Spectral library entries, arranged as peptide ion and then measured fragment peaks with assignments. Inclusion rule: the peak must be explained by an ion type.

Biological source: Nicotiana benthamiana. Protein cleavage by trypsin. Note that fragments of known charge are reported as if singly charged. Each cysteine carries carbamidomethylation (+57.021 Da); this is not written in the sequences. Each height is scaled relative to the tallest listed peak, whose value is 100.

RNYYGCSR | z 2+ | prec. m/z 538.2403
112.087 <6> imm. R-NH3
133.043 <2> imm. C(cam)
136.076 <7> imm. Y
157.108 <6> y1-H2O
158.092 <7> y1-NH3
175.119 <14> y1
245.124 <4> y2-NH3
254.124 <1> b2-NH3
262.151 <4> y2
271.151 <1> b2
405.154 <1> y3-NH3
434.215 <1> b3
479.204 <1> y4
597.279 <2> b4
642.265 <2> y5
654.300 <3> b5
786.337 <1> a6
805.330 <6> y6
814.330 <4> b6
919.374 <12> y7
1075.474 <100> precursor
Confidence: near certain

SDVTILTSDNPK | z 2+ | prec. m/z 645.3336
129.102 <11> y1-H2O
130.086 <4> y1-NH3
147.113 <8> y1
173.128 <7> internal VT-CO
175.071 <5> a2
183.113 <7> internal VT-H2O
187.144 <12> internal TI-CO
189.087 <4> internal TS
197.128 <4> internal TI-H2O
201.123 <14> internal VT
203.066 <17> b2
215.139 <9> internal TI
226.155 <6> y2-H2O
244.165 <19> y2
274.139 <5> a3
298.139 <5> internal DVT-H2O
302.134 <17> b3
316.150 <4> internal DVT
341.182 <5> y3-NH3
358.208 <10> y3
385.171 <55> b4-H2O
403.182 <25> b4
417.198 <3> internal LTSD
473.235 <6> y4
488.271 <3> a5
498.256 <20> b5-H2O
516.266 <6> b5
661.315 <57> y6
756.388 <5> y7-H2O
774.399 <100> y7
887.483 <37> y8
970.519 <3> y9-H2O
988.531 <45> y9
1087.600 <3> y10
Confidence: near certain

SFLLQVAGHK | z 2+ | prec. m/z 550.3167
101.071 <4> imm. Q
110.072 <7> imm. H
120.081 <17> imm. F
129.102 <10> y1-H2O
130.086 <6> y1-NH3
147.113 <10> y1
195.088 <3> internal GH
199.181 <14> internal LL-CO
207.113 <100> a2
227.175 <7> internal LL
235.108 <79> b2
242.150 <4> internal LQ
266.161 <4> y2-H2O
284.171 <9> y2
341.193 <13> y3
348.192 <42> b3
355.233 <3> internal LLQ
365.193 <3> internal VAGH
394.219 <2> y4-H2O
412.230 <20> y4
461.276 <5> b4
511.299 <27> y5
622.331 <26> y6-NH3
639.357 <32> y6
752.441 <71> y7
865.526 <58> y8
1012.594 <3> y9
1099.625 <5> precursor
Confidence: near certain

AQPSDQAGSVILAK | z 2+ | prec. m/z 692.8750
129.066 <3> internal AG
129.102 <7> y1-H2O
130.086 <3> y1-NH3
147.113 <7> y1
157.097 <5> internal PS-CO
157.134 <12> internal LA-CO
172.108 <4> a2
183.076 <25> b2-NH3
185.092 <9> internal PS
185.129 <8> internal LA
200.103 <31> b2
218.150 <8> y2
282.109 <2> internal PSD-H2O
300.119 <8> internal PSD
315.166 <2> internal AGSV
331.234 <7> y3
428.177 <8> internal QPSD
444.318 <5> y4
499.215 <5> b5
543.386 <2> y5
687.440 <17> y7
758.477 <13> y8
869.510 <3> y9-NH3
886.536 <5> y9
941.432 <3> b10
1001.563 <12> y10
1088.595 <14> y11
1167.637 <2> y12-H2O
1168.620 <3> y12-NH3
1185.648 <100> y12
Confidence: near certain

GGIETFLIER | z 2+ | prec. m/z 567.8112
102.055 <7> imm. E
115.050 <4> b2
120.081 <21> imm. F
143.118 <19> internal GI-CO
171.113 <8> internal GI
175.119 <32> y1
199.180 <13> internal LI-CO
200.139 <10> a3
215.139 <9> internal IE-CO
225.123 <3> internal IE-H2O
227.175 <5> internal LI
228.134 <32> b3
243.134 <15> internal IE
287.134 <4> y2-NH3
304.161 <20> y2
329.181 <8> a4
357.177 <5> b4
417.245 <34> y3
440.212 <5> b5-H2O
445.244 <3> y7-H2O++
458.224 <3> b5
530.330 <43> y4
677.398 <56> y5
778.446 <100> y6
889.478 <37> y7-H2O
907.488 <95> y7
Confidence: near certain